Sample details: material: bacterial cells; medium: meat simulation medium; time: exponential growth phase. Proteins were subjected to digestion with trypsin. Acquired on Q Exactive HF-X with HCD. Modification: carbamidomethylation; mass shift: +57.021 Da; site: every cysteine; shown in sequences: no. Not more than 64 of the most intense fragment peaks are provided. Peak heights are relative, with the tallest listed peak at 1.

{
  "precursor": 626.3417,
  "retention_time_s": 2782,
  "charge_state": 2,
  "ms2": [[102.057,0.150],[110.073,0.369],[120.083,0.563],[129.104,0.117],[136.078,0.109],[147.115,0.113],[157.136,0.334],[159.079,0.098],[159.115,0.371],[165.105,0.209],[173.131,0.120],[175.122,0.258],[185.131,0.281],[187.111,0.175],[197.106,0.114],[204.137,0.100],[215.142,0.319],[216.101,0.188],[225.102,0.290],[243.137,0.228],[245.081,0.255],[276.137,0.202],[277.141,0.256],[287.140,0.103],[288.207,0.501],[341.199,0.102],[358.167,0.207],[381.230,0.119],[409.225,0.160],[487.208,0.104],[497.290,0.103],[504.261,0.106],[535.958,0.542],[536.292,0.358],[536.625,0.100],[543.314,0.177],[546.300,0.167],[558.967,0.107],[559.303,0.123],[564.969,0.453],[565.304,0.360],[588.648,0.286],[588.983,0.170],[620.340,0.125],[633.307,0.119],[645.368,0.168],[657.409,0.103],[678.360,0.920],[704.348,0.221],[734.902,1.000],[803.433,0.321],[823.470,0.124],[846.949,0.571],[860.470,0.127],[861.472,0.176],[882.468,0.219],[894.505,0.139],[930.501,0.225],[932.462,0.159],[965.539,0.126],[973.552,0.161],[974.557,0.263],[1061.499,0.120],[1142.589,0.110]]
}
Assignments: [(147.12, "y1"), (823.47, "y7"), (894.51, "y8"), (965.54, "y9"), (159.08, "b2"), (216.10, "b3"), (287.14, "b4"), (129.10, "y1-H2O"), (102.06, "imm E"), (120.08, "imm F")]
Interpretation: TGGAAAVESLTFK
Confidence in the match: 0.85
Modifications: none | Error: +14.5 ppm | Matched intensity: 11% | Bonds covered: 6 of 12 | Organism: Brochothrix thermosphacta | Residues the ladder does not order: T1-G2, V7-F12